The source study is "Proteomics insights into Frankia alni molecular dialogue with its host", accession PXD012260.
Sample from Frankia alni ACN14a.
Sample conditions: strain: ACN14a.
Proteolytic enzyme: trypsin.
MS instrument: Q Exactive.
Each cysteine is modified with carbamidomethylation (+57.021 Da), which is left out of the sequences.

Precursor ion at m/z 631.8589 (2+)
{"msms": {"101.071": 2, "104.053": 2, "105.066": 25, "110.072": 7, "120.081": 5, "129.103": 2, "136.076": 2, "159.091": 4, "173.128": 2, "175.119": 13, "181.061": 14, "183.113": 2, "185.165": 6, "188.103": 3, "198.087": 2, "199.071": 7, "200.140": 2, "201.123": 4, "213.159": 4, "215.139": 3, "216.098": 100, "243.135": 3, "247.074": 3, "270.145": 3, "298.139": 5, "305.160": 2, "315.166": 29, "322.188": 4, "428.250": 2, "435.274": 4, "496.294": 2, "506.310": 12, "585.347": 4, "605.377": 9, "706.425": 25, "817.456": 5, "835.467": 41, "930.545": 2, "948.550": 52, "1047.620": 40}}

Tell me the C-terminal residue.
Arginine [R].

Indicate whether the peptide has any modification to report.
Negative.

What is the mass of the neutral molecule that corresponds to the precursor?
1261.703 Da, the result of (m/z minus 1.00728) times 2.

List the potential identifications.
1) SQVLETVALFR (0.99)

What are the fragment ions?
175.119 (y1), 322.188 (y2), 435.274 (y3), 506.310 (y4), 605.377 (y5), 706.425 (y6), 835.467 (y7), 948.550 (y8), 1047.620 (y9), 216.098 (b2), 315.166 (b3), 428.250 (b4), 305.160 (y2-NH3), 817.456 (y7-H2O), 930.545 (y8-H2O), 198.087 (b2-H2O), 199.071 (b2-NH3), 298.139 (b3-NH3), 188.103 (a2), 173.128 (internal-TV-CO), 183.113 (internal-TV-H2O), 185.165 (internal-VL-CO), 201.123 (internal-TV), 213.159 (internal-VL), 215.139 (internal-LE-CO), 243.135 (internal-LE), 101.071 (imm. Q), 120.081 (imm. F)

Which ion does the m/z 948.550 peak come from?
At m/z 948.550: y8, corresponding to the last 8 residues (LETVALFR), charge 1+.

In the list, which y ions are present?
y1, y2, y3, y4, y5, y6, y7, y8 and y9.

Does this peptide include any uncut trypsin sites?
No, none.

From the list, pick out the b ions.
b2, b3 and b4.